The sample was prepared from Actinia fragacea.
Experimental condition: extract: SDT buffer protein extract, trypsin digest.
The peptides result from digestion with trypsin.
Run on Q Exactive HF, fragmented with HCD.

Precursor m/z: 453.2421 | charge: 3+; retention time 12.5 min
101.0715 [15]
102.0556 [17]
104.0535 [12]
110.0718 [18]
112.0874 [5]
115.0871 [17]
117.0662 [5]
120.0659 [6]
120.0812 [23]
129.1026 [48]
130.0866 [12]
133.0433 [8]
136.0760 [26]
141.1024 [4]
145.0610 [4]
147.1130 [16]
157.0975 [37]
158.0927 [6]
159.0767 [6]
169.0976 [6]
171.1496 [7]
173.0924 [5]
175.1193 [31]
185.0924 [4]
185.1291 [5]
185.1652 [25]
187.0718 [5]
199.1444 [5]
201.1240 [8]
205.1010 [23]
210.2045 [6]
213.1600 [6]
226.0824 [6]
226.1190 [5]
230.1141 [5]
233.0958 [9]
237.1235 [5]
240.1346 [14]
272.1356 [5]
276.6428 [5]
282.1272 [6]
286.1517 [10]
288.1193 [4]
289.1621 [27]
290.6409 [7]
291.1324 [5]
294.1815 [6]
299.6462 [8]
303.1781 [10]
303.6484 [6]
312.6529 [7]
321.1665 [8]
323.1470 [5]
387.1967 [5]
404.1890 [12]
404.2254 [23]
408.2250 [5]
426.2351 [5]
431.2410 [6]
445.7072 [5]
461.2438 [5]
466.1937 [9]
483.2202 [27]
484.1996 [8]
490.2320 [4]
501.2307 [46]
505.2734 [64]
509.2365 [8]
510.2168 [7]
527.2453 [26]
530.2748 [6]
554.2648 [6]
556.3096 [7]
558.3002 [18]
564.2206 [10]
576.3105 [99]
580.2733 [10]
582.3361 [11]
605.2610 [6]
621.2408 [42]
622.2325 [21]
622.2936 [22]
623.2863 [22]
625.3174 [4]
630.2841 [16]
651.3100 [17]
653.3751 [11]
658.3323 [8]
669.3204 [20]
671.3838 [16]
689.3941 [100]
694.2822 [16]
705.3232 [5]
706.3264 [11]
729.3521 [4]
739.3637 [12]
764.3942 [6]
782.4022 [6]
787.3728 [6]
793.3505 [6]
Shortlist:
1) EKENPALATTQR, 0.99
Modified residues: none
Chemical formula: C56H96N18O21
Cleavages seen: 8 of 11
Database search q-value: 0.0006
Protein match: Nesprin-1-like (LOC116308019, A0A6P8J3K3)
Location: 1379-1390
Measured neutral mass: 1356.704 Da
Peak labels: 101.0715 immonium Q, 102.0556 a1, 112.0874 immonium R-NH3, 141.1024 internal-PA-CO, 158.0927 y1-NH3, 169.0976 internal-PA, 173.0924 internal-AT, 175.1193 y1, 185.0924 b3-H2O++, 185.1291 internal-AL, 230.1141 internal-TQ, 240.1346 b2-H2O, 286.1517 y2-NH3, 290.6409 b5-H2O++, 291.1324 b5-NH3++, 299.6462 b5++, 303.1781 y2, 387.1967 y3-NH3, 404.2254 y3, 483.2202 b4-H2O, 484.1996 b4-NH3, 501.2307 b4, 505.2734 y4, 558.3002 y5-H2O, 576.3105 y5, 580.2733 b5-H2O, 651.3100 b6-H2O, 669.3204 b6, 671.3838 y6-H2O, 689.3941 y6, 764.3942 b7-H2O, 782.4022 b7